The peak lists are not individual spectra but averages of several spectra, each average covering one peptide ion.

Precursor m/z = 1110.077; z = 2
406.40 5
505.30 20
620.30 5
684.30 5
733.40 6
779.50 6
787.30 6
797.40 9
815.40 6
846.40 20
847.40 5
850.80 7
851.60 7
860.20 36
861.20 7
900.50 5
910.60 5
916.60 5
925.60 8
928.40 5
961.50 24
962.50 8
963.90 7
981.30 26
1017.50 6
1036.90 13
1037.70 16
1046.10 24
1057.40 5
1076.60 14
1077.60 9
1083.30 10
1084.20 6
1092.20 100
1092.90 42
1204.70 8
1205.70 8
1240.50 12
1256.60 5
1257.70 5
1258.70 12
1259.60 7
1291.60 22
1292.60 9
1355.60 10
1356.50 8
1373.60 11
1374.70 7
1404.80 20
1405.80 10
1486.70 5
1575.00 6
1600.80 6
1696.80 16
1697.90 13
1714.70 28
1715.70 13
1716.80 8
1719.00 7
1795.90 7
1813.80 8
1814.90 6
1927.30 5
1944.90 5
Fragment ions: 406.40 (y3), 505.30 (y4), 620.30 (y5), 684.30 (b7-18), 733.40 (y6), 787.30 (a8), 797.40 (b8-18), 815.40 (b8), 846.40 (y7), 847.40 (y7 isotope), 860.20 (y16^2), 900.50 (a9), 910.60 (b9-18), 928.40 (b9), 961.50 (y8), 962.50 (y8 isotope), 981.30 (y18^2), 1076.60 (y9), 1077.60 (y9 isotope), 1204.70 (y10), 1240.50 (b12-18), 1258.70 (b12), 1259.60 (b12 isotope), 1291.60 (y11), 1292.60 (y11 isotope), 1355.60 (b13-18), 1373.60 (b13), 1374.70 (b13 isotope), 1404.80 (y12), 1405.80 (y12 isotope), 1486.70 (b14), 1575.00 (y14), 1696.80 (b16-18), 1697.90 (b16-18 isotope), 1714.70 (b16), 1715.70 (b16 isotope), 1719.00 (y16), 1795.90 (b17-18), 1813.80 (b17), 1814.90 (b17 isotope), 1944.90 (b18)
Candidates:
1. EEIEGSGILSKDDIIDVMKK | confident
Chemical formula: C95H163N23O35S | Calculated monoisotopic mass: 2218.1403 Da | Cleavages seen: 14 of 19

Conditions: The sample analysed here came from Escherichia coli. Fragmented using CID. Fragment m/z values are accurate only to about 0.5.